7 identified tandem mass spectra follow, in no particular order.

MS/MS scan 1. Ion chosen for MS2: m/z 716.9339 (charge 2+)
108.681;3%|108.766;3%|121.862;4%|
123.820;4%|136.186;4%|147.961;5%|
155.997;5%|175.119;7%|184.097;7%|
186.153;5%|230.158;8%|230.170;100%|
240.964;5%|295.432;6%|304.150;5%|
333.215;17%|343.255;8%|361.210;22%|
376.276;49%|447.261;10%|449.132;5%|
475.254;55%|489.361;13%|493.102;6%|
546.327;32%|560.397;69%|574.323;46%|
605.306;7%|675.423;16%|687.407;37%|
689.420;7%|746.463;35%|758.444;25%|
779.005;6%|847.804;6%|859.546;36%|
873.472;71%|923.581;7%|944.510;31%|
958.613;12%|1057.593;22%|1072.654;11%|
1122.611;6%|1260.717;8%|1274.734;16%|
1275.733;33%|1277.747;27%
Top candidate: (tmt)-MNVLADALK(tmt) (very strong, 99%)
Calculated mass: 1431.8525 Da; Observed mass: 1431.853 Da
Assignments:
cleaved tag	230.170
b6	873.472
y3	560.397
b2	475.254
y1	376.276
b3	574.323
b4	687.407
y6	859.546
y5	746.463
a3	546.327
b7	944.510
b5	758.444
b8	1057.593
b1	361.210
a1	333.215
y4	675.423
y2	489.361
y7	958.613
y8	1072.654
a2	447.261

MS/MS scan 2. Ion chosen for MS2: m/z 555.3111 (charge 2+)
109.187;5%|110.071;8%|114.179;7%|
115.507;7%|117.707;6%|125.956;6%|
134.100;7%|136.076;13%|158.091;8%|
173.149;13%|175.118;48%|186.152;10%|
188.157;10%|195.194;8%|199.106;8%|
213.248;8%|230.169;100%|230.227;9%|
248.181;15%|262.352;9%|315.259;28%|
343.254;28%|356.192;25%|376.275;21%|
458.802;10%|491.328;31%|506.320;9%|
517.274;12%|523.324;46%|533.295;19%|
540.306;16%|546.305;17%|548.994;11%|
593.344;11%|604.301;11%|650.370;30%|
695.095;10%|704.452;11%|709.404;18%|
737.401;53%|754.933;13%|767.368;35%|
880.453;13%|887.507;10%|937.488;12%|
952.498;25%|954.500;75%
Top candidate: (tmt)-LYSGSPTR (very strong, 99%)
Calculated mass: 1108.6080 Da; Observed mass: 1108.608 Da
Assignments:
cleaved tag	230.169
b5	737.401
y1	175.118
y7	767.368
b4	650.370
a1	315.259
b1	343.254
y3-NH3	356.192
a5	709.404
parent-H2O 2+	546.305
immonium Y	136.076
y5	517.274
b3	593.344
y6	604.301
b2	506.320
y1-NH3	158.091

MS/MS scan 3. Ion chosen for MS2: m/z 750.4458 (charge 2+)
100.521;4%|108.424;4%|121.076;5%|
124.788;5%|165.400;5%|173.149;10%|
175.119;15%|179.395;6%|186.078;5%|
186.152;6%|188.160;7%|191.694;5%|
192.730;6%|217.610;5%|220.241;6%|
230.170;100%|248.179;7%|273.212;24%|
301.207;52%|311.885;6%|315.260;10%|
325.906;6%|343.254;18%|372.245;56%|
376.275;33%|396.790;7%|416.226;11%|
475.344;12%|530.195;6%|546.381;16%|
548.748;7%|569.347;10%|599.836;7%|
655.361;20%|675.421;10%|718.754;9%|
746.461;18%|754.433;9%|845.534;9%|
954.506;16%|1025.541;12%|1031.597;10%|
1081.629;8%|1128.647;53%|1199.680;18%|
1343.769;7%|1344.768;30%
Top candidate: (tmt)-AAPGEVAEAVK(tmt) (very strong, 99%)
Calculated mass: 1498.8761 Da; Observed mass: 1498.877 Da
Assignments:
cleaved tag	230.170
b2	372.245
y9	1128.647
b1	301.207
y1	376.275
a1	273.212
b5	655.361
y10	1199.680
y5	746.461
b8	954.506
y3	546.381
y2	475.344
b9	1025.541
y4	675.421
y8	1031.597
b6	754.433
y6	845.534

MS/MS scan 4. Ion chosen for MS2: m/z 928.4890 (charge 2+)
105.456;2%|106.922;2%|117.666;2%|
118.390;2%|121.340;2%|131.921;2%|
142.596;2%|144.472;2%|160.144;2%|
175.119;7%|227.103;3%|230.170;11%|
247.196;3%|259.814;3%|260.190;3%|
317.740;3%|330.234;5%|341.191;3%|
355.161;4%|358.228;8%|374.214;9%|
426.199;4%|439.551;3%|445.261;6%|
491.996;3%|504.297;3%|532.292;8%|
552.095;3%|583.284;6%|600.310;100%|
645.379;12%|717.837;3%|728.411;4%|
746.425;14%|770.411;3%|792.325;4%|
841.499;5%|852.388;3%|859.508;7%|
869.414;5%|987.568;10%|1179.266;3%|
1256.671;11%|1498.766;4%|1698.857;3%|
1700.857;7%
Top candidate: (tmt)-QSSLTLQGPDPEQAR (very strong, 99%)
Calculated mass: 1854.9638 Da; Observed mass: 1854.963 Da
Assignments:
y5	600.310
b5	746.425
b4	645.379
cleaved tag	230.170
b10	1256.671
b7	987.568
y3	374.214
b3	532.292
b1	358.228
y1	175.119
b6	859.508
b2	445.261
y5-NH3	583.284
a1	330.234
y8	869.414
b6-H2O	841.499
y8-H2O 2+	426.199
internal-PEQ	355.161
b5-H2O	728.411
y8-NH3	852.388
a3	504.297
internal-PE	227.103

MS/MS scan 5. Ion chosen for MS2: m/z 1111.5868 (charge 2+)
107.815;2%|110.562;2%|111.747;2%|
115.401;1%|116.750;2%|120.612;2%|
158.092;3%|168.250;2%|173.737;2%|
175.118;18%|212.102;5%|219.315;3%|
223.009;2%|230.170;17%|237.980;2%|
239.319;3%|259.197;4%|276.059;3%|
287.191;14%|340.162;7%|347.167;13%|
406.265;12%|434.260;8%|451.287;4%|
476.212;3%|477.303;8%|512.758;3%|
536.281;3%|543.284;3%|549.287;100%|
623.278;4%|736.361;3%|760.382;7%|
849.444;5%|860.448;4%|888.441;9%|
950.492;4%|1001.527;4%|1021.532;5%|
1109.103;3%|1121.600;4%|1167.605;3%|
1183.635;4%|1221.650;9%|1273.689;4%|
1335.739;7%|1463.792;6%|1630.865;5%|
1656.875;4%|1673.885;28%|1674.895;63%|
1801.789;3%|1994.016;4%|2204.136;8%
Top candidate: (tmt)-GFDPNQLTVATLLFEGDR (very strong, 99%)
Calculated mass: 2221.1582 Da; Observed mass: 2221.159 Da
Assignments:
b3	549.287
y15	1673.885
y1	175.118
cleaved tag	230.170
b1	287.191
y3	347.167
a2	406.265
b6	888.441
y11	1221.650
b2	434.260
b5	760.382
internal-PNQ	340.162
y7	849.444
internal-PN	212.102
y9	1021.532
b9-H2O	1183.635
b7	1001.527
a1	259.197
y8	950.492
a6	860.448
y5	623.278
y1-NH3	158.092
y4	476.212
y6	736.361

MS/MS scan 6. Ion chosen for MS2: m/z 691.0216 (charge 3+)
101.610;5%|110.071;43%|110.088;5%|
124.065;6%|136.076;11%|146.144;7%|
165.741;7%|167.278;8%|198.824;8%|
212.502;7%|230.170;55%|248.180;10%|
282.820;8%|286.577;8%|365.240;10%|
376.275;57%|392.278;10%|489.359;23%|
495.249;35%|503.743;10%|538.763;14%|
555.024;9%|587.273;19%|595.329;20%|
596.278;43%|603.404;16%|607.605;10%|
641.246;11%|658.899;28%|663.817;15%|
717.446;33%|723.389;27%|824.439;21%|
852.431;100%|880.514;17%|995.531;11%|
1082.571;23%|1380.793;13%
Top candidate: (tmt)-YTTQEHSDYNNIK(tmt) (very strong, 99%)
Calculated mass: 2070.0424 Da; Observed mass: 2070.043 Da
Assignments:
b5	852.431
y1	376.275
cleaved tag	230.170
immonium H	110.071
b8 2+	596.278
b6 2+	495.249
y4	717.446
b4	723.389
y7	1082.571
y2	489.359
a5	824.439
b3	595.329
b8-H2O 2+	587.273
y5	880.514
y3	603.404
b7 2+	538.763
y6	995.531
immonium Y	136.076
a1	365.240

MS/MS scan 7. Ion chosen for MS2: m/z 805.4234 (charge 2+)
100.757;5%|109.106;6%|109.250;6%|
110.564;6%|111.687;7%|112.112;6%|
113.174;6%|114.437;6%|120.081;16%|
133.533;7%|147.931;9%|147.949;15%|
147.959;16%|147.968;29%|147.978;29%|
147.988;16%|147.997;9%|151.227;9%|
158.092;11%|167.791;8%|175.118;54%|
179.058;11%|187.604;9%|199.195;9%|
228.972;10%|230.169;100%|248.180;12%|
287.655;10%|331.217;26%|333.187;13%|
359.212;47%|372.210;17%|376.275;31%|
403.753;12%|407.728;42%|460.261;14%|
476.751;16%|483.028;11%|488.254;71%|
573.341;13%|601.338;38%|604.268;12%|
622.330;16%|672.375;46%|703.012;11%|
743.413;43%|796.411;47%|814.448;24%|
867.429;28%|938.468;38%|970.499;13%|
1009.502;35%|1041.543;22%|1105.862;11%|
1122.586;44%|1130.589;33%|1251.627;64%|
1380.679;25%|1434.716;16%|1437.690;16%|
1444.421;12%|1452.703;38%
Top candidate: (tmt)-EELAAASSAAFSAR (very strong, 99%)
Calculated mass: 1608.8310 Da; Observed mass: 1608.832 Da
Assignments:
cleaved tag	230.169
b2	488.254
y13	1251.627
y1	175.118
b1	359.212
parent-H2O 2+	796.411
b4	672.375
y12	1122.586
b5	743.413
b3	601.338
y10	938.468
y11	1009.502
b10	1130.589
y9	867.429
a1	331.217
b6	814.448
b9-H2O	1041.543
y6	622.330
immonium F	120.081
a2	460.261
a3	573.341
b8-H2O	970.499
y3	333.187
y1-NH3	158.092

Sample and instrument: Derived from Canis lupus familiaris. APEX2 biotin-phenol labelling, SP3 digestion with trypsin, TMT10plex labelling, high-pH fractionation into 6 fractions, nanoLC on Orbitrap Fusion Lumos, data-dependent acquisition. Proteolysis was carried out with trypsin. Analysis was carried out on Orbitrap Fusion Lumos.